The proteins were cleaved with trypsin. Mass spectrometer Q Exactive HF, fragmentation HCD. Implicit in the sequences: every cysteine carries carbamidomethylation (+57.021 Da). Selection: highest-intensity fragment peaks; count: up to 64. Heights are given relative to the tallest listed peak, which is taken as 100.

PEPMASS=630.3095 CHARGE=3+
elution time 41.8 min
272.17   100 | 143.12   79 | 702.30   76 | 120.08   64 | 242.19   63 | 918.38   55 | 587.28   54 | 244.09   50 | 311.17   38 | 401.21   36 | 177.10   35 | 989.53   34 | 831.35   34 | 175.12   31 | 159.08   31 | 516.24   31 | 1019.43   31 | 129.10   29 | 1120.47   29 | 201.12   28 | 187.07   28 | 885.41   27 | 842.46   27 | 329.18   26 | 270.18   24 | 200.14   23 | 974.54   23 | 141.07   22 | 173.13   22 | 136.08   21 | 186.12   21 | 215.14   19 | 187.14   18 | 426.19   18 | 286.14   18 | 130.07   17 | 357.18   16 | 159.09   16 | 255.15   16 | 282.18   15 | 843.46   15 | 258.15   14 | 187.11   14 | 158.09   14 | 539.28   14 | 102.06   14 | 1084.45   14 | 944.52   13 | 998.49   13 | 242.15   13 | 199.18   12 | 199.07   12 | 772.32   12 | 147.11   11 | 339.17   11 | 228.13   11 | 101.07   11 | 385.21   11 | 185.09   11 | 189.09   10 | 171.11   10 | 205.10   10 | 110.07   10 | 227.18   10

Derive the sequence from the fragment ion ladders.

Precursor m/z 630.3095, charge 3+, neutral mass 1887.907 Da.

y ions, from the C-terminus, starting at water plus a proton (19.018):
y1 175.12: +156.10 = R
y2 272.17: +97.05 = P
y3 401.21: +129.04 = E
y4 516.24: +115.03 = D
y5 587.28: +71.04 = A
y6 702.30: +115.02 = D
y7 831.35: +129.05 = E
y8 918.38: +87.03 = S
y9 1019.43: +101.05 = T
y10 1120.47: +101.04 = T
From the final y ion to the full peptide (MH+): 768.44 = residues left unassigned

b ladder from the N-terminus, baseline proton = 1.007:
b(n) 187.07: +186.06 = a gap (could be W, or A + D, or E + G, in either order)
b(n) 244.09: +57.02 = G
b(n) 357.18: +113.09 = L/I

Given the precursor mass, the b ion at 357.18 and the y ion at 1120.47 break bonds that are 412.27 apart: residues left unassigned

Putting the steps together: <gap 186.06>GL<gap 412.27>TTSEDADEPR. This is not a full sequence. I and L are not distinguished.

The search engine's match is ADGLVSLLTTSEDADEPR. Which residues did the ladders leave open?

186.06: AD, 186.064 by calculation
412.27: VSLL, 412.269 by calculation
Peptide mass: 1887.906 Da (calculated).

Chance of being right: 0.99
Labelled peaks:
mz,ion
102.06,E immonium
158.09,y1-NH3
159.08,a2
175.12,y1
187.07,b2
244.09,b3
255.15,y2-NH3
270.18,internal-GLV
272.17,y2
286.14,internal-DGL
329.18,a4
339.17,b4-H2O
357.18,b4
385.21,internal-DGLV
401.21,y3
516.24,y4
587.28,y5
702.30,y6
831.35,y7
918.38,y8
1019.43,y9
1120.47,y10